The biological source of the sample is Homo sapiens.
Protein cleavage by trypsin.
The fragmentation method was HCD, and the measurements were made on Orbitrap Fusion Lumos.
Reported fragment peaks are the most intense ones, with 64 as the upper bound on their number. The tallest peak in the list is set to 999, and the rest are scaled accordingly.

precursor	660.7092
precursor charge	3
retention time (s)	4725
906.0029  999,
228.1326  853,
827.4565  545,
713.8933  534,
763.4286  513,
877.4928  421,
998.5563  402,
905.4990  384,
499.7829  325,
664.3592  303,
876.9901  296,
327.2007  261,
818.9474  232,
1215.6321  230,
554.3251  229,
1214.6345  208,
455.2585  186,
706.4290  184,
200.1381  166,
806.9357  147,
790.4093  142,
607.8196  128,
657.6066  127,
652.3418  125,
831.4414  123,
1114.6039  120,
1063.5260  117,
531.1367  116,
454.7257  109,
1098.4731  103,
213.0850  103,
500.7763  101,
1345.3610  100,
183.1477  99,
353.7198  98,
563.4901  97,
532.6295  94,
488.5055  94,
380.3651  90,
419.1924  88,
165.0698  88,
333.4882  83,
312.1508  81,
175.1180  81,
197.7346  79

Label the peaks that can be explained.
y1 at 175.1180; y8 at 998.5563; y8(2+) at 499.7829; y10 at 1214.6345; y10(2+) at 607.8196; y11(2+) at 664.3592; y12(2+) at 713.8933; y13(2+) at 763.4286; y14(2+) at 827.4565; y15(2+) at 876.9901; y16(2+) at 905.4990; b2 at 228.1326; b3 at 327.2007; b4 at 455.2585; b5 at 554.3251; y14-NH3(2+) at 818.9474; a2 at 200.1381; internal DP at 213.0850; y15(2+) 13C at 877.4928; y10 13C at 1215.6321

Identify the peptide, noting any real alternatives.
1) [+57.0215]-LGVQVVITDPEKLDQIR (85%)

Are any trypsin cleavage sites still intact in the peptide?
1 skipped, after K12.

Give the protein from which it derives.
T-complex protein 1 subunit alpha (TCP1, P17987), residues 248 to 264.

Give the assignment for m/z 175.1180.
The ion observed at m/z 175.1180 is y1. It represents the last residue (R), charge 1+.

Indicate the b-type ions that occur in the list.
b2, b3, b4 and b5.